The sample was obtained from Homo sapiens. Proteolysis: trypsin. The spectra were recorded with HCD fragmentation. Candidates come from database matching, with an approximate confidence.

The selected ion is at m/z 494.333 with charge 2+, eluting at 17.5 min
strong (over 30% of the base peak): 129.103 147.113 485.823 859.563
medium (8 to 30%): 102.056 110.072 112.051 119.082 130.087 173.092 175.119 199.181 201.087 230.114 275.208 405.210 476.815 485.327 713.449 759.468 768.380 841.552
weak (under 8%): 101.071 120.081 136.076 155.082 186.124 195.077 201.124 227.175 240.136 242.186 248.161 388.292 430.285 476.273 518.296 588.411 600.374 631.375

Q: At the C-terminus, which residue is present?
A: It is lysine (K).

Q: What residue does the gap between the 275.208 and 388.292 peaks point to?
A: The gap comes to 113.084. The residue that fits is leucine or isoleucine (L/I), residue mass 113.084.

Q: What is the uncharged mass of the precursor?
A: 986.651 Da. Working: subtract the proton mass 1.00728 from the m/z, then multiply by 2.

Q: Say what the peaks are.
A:
y1 +K	147.113
y2 +K	275.208
y3 +L	388.292
y5 +TV	588.411
y8 +GTL	859.563
y8^2+	430.285
b2 +KG	186.124
b6	600.374
b8 +LK	841.552
y1-H2O	129.103
y1-NH3	130.087
parent-H2O^2+	485.327
parent-NH3^2+	485.823
int(TV)	201.124
int(LK)	242.186

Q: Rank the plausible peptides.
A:
- KGTLTVLKK, probability 99%

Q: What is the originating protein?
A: LIM domain and actin-binding protein 1 (LIMA1, Q9UHB6), residues 66 to 74.